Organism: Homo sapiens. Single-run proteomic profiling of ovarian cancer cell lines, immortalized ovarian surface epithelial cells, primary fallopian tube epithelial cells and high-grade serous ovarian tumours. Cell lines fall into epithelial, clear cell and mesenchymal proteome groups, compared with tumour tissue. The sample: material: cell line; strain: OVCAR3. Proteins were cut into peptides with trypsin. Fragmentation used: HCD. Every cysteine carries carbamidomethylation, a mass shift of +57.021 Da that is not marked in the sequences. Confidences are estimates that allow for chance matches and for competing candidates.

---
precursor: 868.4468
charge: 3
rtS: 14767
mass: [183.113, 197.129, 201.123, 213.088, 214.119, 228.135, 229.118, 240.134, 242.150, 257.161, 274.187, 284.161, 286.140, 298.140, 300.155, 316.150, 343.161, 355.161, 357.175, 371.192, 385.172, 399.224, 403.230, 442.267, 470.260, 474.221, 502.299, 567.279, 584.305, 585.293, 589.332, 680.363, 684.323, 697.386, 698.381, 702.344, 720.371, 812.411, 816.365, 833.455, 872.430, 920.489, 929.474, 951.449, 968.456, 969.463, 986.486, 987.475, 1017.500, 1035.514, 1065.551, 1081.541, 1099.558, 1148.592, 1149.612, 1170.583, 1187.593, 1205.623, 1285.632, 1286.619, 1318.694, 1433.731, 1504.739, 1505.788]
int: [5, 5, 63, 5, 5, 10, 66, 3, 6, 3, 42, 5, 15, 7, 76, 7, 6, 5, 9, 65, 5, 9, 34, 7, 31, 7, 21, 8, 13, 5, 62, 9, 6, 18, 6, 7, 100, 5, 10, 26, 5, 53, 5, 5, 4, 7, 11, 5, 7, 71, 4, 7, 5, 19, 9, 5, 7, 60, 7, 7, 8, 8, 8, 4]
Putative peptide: DLAAVNLDSSLADLGLDSLMSVEVR
Certainty: 99%
Competing matches: none
Formula: C110H187N29O41S; Precursor mass error: +1.0 ppm; Share of listed intensity explained: 88%; Source protein: Fatty acid synthase (FASN, P49327); Species: Homo sapiens; Neutral mass: 2602.319 Da
Ions assigned:
- 201.12: a2
- 214.12: int VN
- 228.14: int NL
- 229.12: b2
- 242.15: int AAV
- 257.16: y2-NH3
- 274.19: y2
- 286.14: int DLG
- 298.14: int LDS-H2O
- 300.16: b3
- 316.15: int LDS
- 343.16: int NLD
- 357.18: int ADLG
- 371.19: b4
- 399.22: int DLGL
- 403.23: y3
- 442.27: a5
- 470.26: b5
- 502.30: y4
- 567.28: b6-NH3
- 584.31: b6
- 589.33: y5
- 680.36: b7-NH3
- 697.39: b7
- 720.37: y6
- 812.41: b8
- 833.46: y7
- 920.49: y8
- 968.46: b10-H2O
- 969.46: b10-NH3
- 986.49: b10
- 1017.50: y9-H2O
- 1035.51: y9
- 1081.54: b11-H2O
- 1099.56: b11
- 1148.59: y10
- 1205.62: y11
- 1285.63: b13
- 1318.69: y12
- 1433.73: y13